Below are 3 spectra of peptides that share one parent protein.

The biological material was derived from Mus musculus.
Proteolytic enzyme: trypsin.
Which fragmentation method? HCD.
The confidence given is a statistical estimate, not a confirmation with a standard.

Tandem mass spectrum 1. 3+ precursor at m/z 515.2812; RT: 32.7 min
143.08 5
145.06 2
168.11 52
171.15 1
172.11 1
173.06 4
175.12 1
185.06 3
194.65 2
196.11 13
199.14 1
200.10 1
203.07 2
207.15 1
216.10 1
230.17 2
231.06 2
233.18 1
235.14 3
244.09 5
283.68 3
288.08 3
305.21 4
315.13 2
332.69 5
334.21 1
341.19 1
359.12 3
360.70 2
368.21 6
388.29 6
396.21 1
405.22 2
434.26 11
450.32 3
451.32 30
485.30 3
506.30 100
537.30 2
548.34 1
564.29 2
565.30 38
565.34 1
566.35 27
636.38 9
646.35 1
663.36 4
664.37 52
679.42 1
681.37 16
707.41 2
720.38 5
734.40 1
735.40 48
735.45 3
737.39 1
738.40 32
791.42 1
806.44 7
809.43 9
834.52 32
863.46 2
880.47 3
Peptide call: (tmtpro)-EMVAAGDN(deam)K(tmtpro) - secure, 99%
Peak identities: 143.08 = int. AA, 145.06 = int. GD-CO, 173.06 = int. GD, 200.10 = int. AAG, 203.07 = int. DN(deam)-CO, 231.06 = int. DN(deam), 244.09 = int. AGD, 283.68 = y2++, 288.08 = int. GDN(deam), 305.21 = whole tag, 315.13 = int. AAGD, 341.19 = y3++, 359.12 = int. AGDN(deam), 360.70 = y4-H2O++, 396.21 = y5-H2O++, 405.22 = y5++, 434.26 = b1+, 451.32 = y1+, 537.30 = a2+, 548.34 = y2-H2O+, 565.30 = b2+, 566.35 = y2+, 636.38 = a3+, 646.35 = b3-H2O+, 663.36 = y3-H2O+, 664.37 = b3+, 681.37 = y3+, 707.41 = a4+, 720.38 = y4-H2O+, 735.40 = b4+, 738.40 = y4+, 791.42 = y5-H2O+, 806.44 = b5+, 809.43 = y5+, 863.46 = b6+, 880.47 = y6+

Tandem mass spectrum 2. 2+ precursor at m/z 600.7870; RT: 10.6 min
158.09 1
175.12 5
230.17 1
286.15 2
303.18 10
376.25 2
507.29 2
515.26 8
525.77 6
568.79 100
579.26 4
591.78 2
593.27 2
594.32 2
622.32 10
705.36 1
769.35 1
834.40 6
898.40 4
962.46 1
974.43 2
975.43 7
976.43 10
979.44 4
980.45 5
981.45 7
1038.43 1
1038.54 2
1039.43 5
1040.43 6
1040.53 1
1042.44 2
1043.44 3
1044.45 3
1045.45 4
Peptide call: (tmtpro)-AMDM(ox)EQR - secure, 99%
Peak identities: 158.09 = y1-NH3+, 175.12 = y1+, 286.15 = y2-NH3+, 303.18 = y2+, 376.25 = b1+, 507.29 = b2+, 515.26 = y4-CH4SO+, 568.79 = parent-CH4SO++, 579.26 = y4+, 591.78 = parent-H2O++, 594.32 = a3+, 622.32 = b3+, 705.36 = b4-CH4SO+, 769.35 = b4+, 834.40 = b5-CH4SO+, 898.40 = b5+, 962.46 = b6-CH4SO+

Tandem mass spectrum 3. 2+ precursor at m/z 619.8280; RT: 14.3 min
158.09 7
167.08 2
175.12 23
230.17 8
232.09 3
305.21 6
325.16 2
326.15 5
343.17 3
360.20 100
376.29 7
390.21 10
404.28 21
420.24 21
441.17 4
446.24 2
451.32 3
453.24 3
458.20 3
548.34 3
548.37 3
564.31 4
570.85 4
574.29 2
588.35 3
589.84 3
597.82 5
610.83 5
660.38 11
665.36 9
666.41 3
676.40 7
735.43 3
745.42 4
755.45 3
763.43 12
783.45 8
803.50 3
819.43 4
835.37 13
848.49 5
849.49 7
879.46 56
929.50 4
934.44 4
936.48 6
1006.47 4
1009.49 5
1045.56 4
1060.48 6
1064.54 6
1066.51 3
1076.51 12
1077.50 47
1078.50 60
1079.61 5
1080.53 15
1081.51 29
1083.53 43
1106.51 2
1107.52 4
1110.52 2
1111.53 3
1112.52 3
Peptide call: (tmtpro)-VC(cam)TVDGQR - secure, 98%
Peak identities: 158.09 = y1-NH3+, 175.12 = y1+, 305.21 = whole tag, 343.17 = y3-NH3+, 360.20 = y3+, 376.29 = a1+, 404.28 = b1+, 458.20 = y4-NH3+, 564.31 = b2+, 574.29 = y5+, 610.83 = parent-H2O++, 665.36 = b3+, 835.37 = y7+, 879.46 = b5+, 936.48 = b6+, 1064.54 = b7+

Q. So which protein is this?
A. Glutaminase kidney isoform, mitochondrial (Gls, D3Z7P3).

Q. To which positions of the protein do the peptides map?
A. EMVAAGDNK (127-135), VCTVDGQR (270-277), AMDMEQR (581-587).

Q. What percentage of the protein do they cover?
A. 24/674 residues (4%).